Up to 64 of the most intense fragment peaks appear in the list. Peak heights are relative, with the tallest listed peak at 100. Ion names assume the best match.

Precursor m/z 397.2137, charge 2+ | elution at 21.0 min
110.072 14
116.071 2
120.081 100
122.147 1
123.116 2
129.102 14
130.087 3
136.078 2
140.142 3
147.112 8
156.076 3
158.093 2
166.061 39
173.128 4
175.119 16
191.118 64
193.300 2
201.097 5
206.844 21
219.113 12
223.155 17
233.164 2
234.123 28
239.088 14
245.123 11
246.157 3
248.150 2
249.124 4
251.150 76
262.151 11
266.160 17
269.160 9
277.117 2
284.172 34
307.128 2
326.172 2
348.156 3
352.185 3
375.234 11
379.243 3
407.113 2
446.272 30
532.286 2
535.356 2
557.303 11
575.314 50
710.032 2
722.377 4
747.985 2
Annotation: 120.081 (imm(F)); 158.093 (y1-NH3); 175.119 (y1); 191.118 (a2); 219.113 (b2); 245.123 (y2-NH3); 249.124 (internal FE-CO); 262.151 (y2); 277.117 (internal FE); 348.156 (b3); 375.234 (y3); 446.272 (y4); 557.303 (y5-H2O); 575.314 (y5); 722.377 (y6)
Possible identities:
  AFEAISR, probability 99%
Mods: none
Molecular formula: C35H56N10O11
Theoretical neutral mass: 792.4130 Da
Precursor error: -0.2 ppm
Explained intensity: 49%
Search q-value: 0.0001
Protein's organism: Pyrococcus furiosus
Measured neutral mass: 792.413 Da
Order taken from the database: none

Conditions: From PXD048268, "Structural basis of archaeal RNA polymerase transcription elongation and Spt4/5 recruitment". The sample analysed here came from Pyrococcus furiosus. Experimental condition: material: His-tag affinity eluate from cell lysate; genotype: His-tagged rpoD (RNA polymerase subunit D); treatment: pulldown bait: His-tagged RNA polymerase; time: 12 hours growth; medium: half-strength SME with yeast extract, peptone, pyruvate; setting: 95 °C, anaerobic. Protease for the digest: trypsin. Tandem mass spectra were obtained on Q Exactive HF.